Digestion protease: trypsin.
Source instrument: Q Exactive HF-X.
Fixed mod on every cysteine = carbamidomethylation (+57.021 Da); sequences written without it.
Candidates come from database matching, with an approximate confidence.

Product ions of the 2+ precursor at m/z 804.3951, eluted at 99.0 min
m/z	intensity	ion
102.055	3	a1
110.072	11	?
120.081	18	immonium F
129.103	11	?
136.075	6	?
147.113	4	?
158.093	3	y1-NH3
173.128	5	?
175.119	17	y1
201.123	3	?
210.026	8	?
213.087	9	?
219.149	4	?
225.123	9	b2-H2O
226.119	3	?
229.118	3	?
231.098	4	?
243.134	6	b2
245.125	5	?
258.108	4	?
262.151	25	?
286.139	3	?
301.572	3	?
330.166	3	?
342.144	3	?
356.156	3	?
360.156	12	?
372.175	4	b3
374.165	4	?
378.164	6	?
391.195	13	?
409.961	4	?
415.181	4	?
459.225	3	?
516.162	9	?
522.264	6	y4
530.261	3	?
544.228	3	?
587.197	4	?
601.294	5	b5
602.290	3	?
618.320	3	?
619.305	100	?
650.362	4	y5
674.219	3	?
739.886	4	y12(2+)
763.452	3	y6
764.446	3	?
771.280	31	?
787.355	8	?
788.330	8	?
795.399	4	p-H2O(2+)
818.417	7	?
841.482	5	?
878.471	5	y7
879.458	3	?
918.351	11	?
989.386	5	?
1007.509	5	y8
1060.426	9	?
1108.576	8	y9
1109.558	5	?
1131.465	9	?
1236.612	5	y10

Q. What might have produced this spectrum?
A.
* [+42.0106]-SLEQTEDLKAFER (near certain)